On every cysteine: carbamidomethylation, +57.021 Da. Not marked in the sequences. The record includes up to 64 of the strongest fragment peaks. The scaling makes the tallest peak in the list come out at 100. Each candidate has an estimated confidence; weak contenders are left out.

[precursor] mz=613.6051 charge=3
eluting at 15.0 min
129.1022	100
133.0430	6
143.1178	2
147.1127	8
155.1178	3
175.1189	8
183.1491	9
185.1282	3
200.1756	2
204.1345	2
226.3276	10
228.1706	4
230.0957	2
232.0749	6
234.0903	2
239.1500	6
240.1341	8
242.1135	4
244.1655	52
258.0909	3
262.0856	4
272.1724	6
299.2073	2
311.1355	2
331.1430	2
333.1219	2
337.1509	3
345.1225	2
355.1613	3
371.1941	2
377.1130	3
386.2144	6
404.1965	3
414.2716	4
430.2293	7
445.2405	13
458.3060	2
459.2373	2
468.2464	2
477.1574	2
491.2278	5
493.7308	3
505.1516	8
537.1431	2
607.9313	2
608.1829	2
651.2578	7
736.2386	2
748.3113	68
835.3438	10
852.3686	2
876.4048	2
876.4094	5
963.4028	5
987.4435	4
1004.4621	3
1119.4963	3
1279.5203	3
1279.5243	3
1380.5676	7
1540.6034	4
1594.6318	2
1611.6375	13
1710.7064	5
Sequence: KVACTCDQKPCSCPK, 99%
Modifications: only the fixed ones | Elemental formula: C72H123N23O25S4 | Precursor mass error: -0.5 ppm | Explained intensity: 75% | Species: Rattus norvegicus | Observed mass: 1837.793 Da | Residues the ladder does not order: none
Peak annotations: 129.1022 (y1-H2O), 133.0430 (immonium C(cam)), 147.1127 (y1), 200.1756 (a2), 228.1706 (b2), 230.0957 (int(PC-CO)), 232.0749 (int(AC)), 234.0903 (int(CT-CO)), 244.1655 (y2), 258.0909 (int(PC)), 262.0856 (int(CT)), 299.2073 (b3), 331.1430 (int(VAC)), 333.1219 (int(ACT)), 345.1225 (int(PCS)), 377.1130 (int(TCD)), 404.1965 (y3), 459.2373 (b4), 491.2278 (y4), 493.7308 (y8-H2O²⁺), 505.1516 (int(PCSC)), 537.1431 (int(CTCD)), 607.9313 (parent-NH3³⁺), 651.2578 (y5), 748.3113 (y6), 835.3438 (b7), 876.4048 (y7), 963.4028 (b8), 987.4435 (y8-NH3), 1004.4621 (y8), 1119.4963 (y9), 1279.5243 (y10), 1380.5676 (y11), 1540.6034 (y12), 1611.6375 (y13), 1710.7064 (y14)

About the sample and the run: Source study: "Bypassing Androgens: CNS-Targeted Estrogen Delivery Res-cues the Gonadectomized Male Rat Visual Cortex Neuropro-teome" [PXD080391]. Sample from Rattus norvegicus. Conditions of this sample: strain: Brown Norway; material: visual cortex; treatment: orchiectomy. Cleaved with trypsin. What were the spectra measured on? Orbitrap Exploris 480.